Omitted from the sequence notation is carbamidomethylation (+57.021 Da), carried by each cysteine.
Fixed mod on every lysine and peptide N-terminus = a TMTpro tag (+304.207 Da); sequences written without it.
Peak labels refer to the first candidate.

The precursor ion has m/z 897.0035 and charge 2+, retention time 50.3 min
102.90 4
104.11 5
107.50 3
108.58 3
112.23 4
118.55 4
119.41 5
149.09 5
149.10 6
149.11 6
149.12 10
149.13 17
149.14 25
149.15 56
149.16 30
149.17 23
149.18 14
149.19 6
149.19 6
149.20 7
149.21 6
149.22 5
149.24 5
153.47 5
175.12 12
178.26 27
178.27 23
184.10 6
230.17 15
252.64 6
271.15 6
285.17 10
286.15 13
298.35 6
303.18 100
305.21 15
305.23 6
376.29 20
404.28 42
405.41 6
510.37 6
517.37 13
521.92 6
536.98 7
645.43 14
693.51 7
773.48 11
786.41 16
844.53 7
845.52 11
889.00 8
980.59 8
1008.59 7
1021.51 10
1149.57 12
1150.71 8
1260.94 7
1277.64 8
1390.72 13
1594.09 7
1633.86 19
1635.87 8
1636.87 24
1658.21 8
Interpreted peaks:
y2	303.18
b1	404.28
a1	376.29
y7	786.41
intact tag	305.21
b3	645.43
y2-NH3	286.15
b2	517.37
y1	175.12
b4	773.48
y2-H2O	285.17
b5	844.53
Candidates:
- VLQQAYPGTIDQR [very strong]
Mods: only the fixed ones
Elemental formula: C73[13C]7H130N20[15N]2O24
Precursor error: +6.7 ppm
Matched intensity: 33%
Bond coverage: 8 of 12
Neutral mass: 1791.992 Da
Order not shown by the fragments: P7-D11

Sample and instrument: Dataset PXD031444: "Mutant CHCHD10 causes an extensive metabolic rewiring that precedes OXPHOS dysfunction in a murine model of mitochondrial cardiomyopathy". Species sampled: Mus musculus. Recorded for this sample: material: heart. The protease here was trypsin. Fragmentation: HCD; instrument: Orbitrap Fusion Lumos.